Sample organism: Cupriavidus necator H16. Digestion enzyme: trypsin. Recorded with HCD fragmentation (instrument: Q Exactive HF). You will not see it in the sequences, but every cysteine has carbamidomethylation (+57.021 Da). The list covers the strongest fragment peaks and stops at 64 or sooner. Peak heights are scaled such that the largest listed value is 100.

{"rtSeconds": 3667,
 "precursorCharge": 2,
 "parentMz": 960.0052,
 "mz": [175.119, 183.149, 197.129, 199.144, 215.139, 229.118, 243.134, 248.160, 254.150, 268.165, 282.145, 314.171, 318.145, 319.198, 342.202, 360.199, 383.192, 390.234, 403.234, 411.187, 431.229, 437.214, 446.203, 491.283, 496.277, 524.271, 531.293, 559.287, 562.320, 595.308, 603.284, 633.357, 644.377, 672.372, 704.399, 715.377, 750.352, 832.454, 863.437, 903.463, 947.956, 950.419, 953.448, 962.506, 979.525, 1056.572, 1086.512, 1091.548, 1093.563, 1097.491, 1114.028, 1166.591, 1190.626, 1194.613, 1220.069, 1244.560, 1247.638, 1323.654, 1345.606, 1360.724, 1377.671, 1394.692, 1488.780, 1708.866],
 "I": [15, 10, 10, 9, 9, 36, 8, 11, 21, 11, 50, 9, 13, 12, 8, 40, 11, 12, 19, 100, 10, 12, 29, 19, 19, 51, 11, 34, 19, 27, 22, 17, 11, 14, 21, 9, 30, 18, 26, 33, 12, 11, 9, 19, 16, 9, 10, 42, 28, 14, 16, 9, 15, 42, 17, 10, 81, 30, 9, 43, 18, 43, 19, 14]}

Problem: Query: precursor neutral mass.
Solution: Evaluating 2 × (m/z − 1.00728) gives 1917.996 Da.

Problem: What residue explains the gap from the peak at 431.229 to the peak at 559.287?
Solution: Between the peaks lies a gap of 128.058, matching glutamine (Q), for which the residue mass is 128.059.

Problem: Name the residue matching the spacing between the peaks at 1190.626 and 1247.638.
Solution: Gap of 57.012 observed, consistent with residue mass 57.021 for glycine (G).

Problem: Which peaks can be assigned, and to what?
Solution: y12 (1247.638), y13 (1360.724), y10 (1091.548), y3 (360.199), b5 (559.287), y17²⁺ (903.463), y7 (750.352), internal-PGYQ (446.203), y8 (863.437), y6 (603.284), y9 (962.506), a4 (403.234), y14 (1488.780), y1 (175.119), y11 (1190.626), y16 (1708.866), b6 (672.372), internal-PGY (318.145), a5 (531.293), a6 (644.377), b3 (268.165), b4 (431.229), a2 (183.149), b10 (1056.572), internal-EVI (342.202)

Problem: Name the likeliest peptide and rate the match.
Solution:
1. LPGYQLGVEVIFGADGQR (secure, 99%)

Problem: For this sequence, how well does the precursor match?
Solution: Calc. m/z 960.0047, error +0.5 ppm.

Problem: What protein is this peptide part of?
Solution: 4-hydroxy-tetrahydrodipicolinate reductase (CNECB9_2870004, A0A1K0IGY5), residues 210 to 227 (not unique: other genes encoding it, 2).

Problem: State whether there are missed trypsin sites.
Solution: Zero.

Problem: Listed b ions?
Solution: b3, b4, b5, b6 and b10.